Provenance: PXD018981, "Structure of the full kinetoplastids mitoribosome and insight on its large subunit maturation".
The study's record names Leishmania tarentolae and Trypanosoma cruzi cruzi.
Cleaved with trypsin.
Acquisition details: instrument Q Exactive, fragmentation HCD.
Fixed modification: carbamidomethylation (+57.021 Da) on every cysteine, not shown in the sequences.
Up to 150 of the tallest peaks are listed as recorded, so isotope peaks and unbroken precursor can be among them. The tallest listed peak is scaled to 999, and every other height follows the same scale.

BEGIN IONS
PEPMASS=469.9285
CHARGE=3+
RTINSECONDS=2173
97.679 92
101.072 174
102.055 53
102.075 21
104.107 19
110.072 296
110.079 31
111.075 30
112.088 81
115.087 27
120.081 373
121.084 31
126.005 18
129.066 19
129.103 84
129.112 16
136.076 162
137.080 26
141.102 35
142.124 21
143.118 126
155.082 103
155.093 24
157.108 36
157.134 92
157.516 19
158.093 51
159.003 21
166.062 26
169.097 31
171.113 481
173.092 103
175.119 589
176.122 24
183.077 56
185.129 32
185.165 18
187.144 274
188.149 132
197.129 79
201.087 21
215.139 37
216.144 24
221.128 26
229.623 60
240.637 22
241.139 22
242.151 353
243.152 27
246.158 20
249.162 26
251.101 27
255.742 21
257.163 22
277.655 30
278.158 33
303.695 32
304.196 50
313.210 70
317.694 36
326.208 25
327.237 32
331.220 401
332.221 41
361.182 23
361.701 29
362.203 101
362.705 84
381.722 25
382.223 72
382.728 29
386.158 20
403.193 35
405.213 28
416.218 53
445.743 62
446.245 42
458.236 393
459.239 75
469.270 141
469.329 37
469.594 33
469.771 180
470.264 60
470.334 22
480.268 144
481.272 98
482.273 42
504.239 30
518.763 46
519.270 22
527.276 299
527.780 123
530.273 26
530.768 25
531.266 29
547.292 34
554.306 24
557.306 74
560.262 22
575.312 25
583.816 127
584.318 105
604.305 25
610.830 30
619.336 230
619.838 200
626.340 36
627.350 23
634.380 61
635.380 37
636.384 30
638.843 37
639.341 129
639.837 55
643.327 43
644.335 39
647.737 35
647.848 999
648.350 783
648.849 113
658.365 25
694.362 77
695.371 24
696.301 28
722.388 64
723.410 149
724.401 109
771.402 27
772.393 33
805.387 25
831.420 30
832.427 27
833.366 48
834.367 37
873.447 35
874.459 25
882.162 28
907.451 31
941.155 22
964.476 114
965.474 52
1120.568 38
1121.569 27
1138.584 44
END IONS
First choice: IGALYSQKTDRR, probability 0.99
Modified residues: none
Elemental formula: C60H102N20O19
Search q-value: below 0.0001
Source protein: Uncharacterized protein (LtaPh_1912651, A0A640KEC3)
Position in protein: 574-585
Organism: Leishmania tarentolae
Stretches of unproven order: S6-K8, T9-D10
Peak assignments: 175.119 (y1); 331.220 (y2); 547.292 (y4); 445.743 (y7^2); 527.276 (y8^2); 583.816 (y9^2); 619.336 (y10^2); 647.848 (y11^2); 171.113 (b2); 242.151 (b3); 157.108 (y1-H2O); 158.093 (y1-NH3); 313.210 (y2-H2O); 530.273 (y4-NH3); 658.365 (y5-NH3); 873.447 (y7-NH3); 518.763 (y8-NH3^2); 638.843 (y11-H2O^2); 530.768 (b10-NH3^2); 143.118 (a2); 129.066 (int(GA)); 157.134 (int(AL-CO)); 185.129 (int(AL)); 251.101 (int(YS)); 257.163 (int(QK)); 405.213 (int(GALY)); 101.072 (immonium Q); 112.088 (immonium R-NH3); 136.076 (immonium Y); 102.075 (immonium Q+i); 137.080 (immonium Y+i); 176.122 (y1+i); 243.152 (b3+i); 332.221 (y2+i); 446.245 (y7^2+i); 519.270 (y8-NH3^2+i); 527.780 (y8^2+i); 531.266 (b10-NH3^2+i); 584.318 (y9^2+i); 619.838 (y10^2+i); 648.350 (y11^2+i); 648.849 (y11^2+2i)
Probable co-eluting peptide: EAFTQHHVPADR/3 at m/z 469.90, with 201.087 (b2); 361.182 (y3); 458.236 (y4); 557.306 (y5); 694.362 (y6); 831.420 (y7)